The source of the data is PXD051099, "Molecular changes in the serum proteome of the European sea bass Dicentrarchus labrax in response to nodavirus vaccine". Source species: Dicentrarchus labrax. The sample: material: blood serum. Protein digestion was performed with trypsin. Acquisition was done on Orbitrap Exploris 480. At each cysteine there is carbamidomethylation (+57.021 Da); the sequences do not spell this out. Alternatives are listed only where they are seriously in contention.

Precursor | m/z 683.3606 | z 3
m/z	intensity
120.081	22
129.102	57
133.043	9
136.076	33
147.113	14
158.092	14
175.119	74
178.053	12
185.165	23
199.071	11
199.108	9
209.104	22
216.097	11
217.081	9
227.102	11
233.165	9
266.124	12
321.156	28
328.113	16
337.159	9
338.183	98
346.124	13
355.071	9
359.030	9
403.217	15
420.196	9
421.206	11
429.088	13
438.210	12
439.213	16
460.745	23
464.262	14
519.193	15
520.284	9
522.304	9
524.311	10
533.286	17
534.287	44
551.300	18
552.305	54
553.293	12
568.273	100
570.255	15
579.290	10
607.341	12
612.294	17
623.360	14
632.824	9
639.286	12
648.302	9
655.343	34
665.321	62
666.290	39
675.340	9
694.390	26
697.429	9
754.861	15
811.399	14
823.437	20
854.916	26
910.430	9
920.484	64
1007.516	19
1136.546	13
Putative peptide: LVKDLQSQESPEATAYLR
Certainty: very high
Runners-up: none
Modified residues: none; Formula: C89H146N24O31; Monoisotopic mass: 2047.0586 Da; Share of listed intensity explained: 26%; Organism: Dicentrarchus labrax; Precursor neutral mass: 2047.060 Da
Interpreted peaks: 136.076 is imm. Y, 158.092 is y(1)-NH3, 175.119 is y(1), 185.165 is a(2), 403.217 is y(7)-H2O²⁺, 460.745 is y(8)²⁺, 522.304 is y(4), 623.360 is y(5), 694.390 is y(6), 697.429 is b(6), 823.437 is y(7), 920.484 is y(8), 1007.516 is y(9), 1136.546 is y(10)